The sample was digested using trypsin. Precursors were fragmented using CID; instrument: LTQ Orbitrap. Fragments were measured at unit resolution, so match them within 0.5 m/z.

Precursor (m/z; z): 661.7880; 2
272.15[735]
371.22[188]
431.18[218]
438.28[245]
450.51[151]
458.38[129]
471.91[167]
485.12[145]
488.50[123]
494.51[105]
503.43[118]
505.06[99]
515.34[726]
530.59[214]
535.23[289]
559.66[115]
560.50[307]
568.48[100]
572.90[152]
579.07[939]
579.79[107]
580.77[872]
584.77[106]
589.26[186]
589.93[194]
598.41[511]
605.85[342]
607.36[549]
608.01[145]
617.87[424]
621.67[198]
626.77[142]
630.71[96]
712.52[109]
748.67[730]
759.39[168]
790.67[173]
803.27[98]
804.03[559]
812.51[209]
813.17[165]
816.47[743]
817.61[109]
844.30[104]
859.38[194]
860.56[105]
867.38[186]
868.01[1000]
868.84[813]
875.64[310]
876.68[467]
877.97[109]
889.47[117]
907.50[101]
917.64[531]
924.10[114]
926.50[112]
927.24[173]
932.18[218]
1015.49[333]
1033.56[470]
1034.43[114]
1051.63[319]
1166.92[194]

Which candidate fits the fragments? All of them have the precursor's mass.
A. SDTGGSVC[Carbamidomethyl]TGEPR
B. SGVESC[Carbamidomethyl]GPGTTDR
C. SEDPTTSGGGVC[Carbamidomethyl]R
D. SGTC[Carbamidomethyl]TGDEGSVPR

The peptide is SGTC[Carbamidomethyl]TGDEGSVPR (D). Ion types: b and y; matched: 7 for A, 4 for B, 3 for C and 10 for D.

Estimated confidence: confident, 99%
Ions assigned:
ion	m/z
y2	272.15
y3	371.22
y4	458.38
y5	515.34
y11++	589.93
y7	759.39
y8	816.47
y8 M+1	817.61
y9	917.64
b11	1051.63